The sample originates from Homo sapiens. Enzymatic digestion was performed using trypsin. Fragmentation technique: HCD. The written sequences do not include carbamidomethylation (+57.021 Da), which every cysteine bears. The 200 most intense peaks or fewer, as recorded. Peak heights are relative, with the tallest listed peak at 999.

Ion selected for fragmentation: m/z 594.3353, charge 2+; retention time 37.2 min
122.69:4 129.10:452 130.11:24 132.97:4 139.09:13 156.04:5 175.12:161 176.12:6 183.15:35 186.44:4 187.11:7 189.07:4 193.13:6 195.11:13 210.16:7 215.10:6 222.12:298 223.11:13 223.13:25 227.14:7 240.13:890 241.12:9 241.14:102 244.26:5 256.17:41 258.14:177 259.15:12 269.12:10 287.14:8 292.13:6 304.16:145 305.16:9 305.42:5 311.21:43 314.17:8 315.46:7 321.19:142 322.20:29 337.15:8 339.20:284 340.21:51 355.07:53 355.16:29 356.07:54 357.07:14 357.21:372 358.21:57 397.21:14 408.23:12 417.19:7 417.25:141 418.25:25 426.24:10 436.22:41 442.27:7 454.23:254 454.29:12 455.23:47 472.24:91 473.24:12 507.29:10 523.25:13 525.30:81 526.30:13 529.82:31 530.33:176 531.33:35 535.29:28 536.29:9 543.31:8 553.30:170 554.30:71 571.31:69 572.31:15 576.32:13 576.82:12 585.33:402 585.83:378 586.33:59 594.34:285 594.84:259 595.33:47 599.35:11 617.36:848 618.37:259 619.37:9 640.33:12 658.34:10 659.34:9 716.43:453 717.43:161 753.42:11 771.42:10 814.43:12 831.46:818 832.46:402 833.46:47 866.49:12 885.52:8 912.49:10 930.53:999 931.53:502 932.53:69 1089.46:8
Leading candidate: EKVDVSLIER, 99%
Calculated mass: 1186.6558 Da
Mass error: +0.2 ppm
Intensity explained: 85%
Protein match: Vacuolar protein sorting-associated protein 53 homolog (VPS53, Q5VIR6)
Residues: 575-584
Neutral mass: 1186.656 Da
Order not shown by the fragments: none
Ion assignments: y1 = 175.12, y1 iso1 = 176.12, internal-VS = 187.11, internal-VD = 215.10, b2-H2O = 240.13, b2-NH3 = 241.12, b2-H2O iso1 = 241.14, b2 = 258.14, b2 iso1 = 259.15, y2-NH3 = 287.14, y2 = 304.16, y2 iso1 = 305.16, internal-VDV = 314.17, b3-H2O = 339.20, b3-H2O iso1 = 340.21, b3 = 357.21, b3 iso1 = 358.21, y3 = 417.25, y3 iso1 = 418.25, internal-KVDV = 442.27, b4-H2O = 454.23, b4-H2O iso1 = 455.23, b4 = 472.24, b4 iso1 = 473.24, y9++ = 529.82, y4 = 530.33, y4 iso1 = 531.33, a5 = 543.31, b5-H2O = 553.30, b5-H2O iso1 = 554.30, b5 = 571.31, b5 iso1 = 572.31, prec-H2O++ = 585.33, prec-H2O++ iso1 = 585.83, prec-H2O++ iso2 = 586.33, prec++ = 594.34, prec++ iso1 = 594.84, prec++ iso2 = 595.33, y5-H2O = 599.35, y5 = 617.36, y5 iso1 = 618.37, y5 iso2 = 619.37, b6-H2O = 640.33, b6 = 658.34, y6 = 716.43, y6 iso1 = 717.43, b7-H2O = 753.42, b7 = 771.42, y7-NH3 = 814.43, y7 = 831.46, y7 iso1 = 832.46, y7 iso2 = 833.46, b8-H2O = 866.49, y8 = 930.53, y8 iso1 = 931.53, y8 iso2 = 932.53